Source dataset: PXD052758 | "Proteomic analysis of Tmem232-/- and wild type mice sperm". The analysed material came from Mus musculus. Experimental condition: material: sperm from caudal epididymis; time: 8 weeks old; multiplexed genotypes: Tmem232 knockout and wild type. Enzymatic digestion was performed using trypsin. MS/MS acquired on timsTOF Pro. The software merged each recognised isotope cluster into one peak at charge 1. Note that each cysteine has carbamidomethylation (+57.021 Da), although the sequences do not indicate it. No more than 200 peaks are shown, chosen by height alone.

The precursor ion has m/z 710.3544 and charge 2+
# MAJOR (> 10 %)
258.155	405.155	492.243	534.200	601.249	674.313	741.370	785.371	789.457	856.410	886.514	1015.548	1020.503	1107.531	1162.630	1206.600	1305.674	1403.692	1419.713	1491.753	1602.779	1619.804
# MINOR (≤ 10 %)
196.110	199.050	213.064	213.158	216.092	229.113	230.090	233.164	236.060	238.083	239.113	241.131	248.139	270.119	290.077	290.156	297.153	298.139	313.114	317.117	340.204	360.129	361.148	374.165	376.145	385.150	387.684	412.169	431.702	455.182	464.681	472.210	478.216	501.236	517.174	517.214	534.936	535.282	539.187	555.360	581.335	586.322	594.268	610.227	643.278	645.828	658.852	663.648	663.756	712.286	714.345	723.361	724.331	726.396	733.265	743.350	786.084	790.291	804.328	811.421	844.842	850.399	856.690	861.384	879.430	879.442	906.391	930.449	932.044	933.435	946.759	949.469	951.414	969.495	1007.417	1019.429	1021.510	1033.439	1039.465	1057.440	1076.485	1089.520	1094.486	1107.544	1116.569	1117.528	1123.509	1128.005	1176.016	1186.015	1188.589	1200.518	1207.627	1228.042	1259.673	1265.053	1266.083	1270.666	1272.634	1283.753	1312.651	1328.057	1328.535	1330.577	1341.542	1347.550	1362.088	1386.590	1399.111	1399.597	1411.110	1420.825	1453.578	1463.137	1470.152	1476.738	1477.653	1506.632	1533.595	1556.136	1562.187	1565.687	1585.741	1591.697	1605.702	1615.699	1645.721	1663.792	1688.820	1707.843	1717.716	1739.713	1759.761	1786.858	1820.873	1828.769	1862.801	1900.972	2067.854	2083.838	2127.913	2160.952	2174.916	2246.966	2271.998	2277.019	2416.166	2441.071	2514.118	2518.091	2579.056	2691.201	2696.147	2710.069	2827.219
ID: CPFEPFSPLLGR (90%)
Modifications: only the fixed ones | Chemical formula: C66H98N16O17S | Precursor mass error: -5.2 ppm | Organism: Mus musculus | Neutral mass: 1418.694 Da | Order not fixed by the main ion series: F6-S7, P8-L10, G11-R12
Peak identities: y5 at 555.360 | y7 at 789.457 | y8 at 886.514 | y9 at 1015.548 | y10 at 1162.630 | y11 at 1259.673 | b3 at 405.155 | b4 at 534.200 | b10 at 1188.589 | prec at 1419.713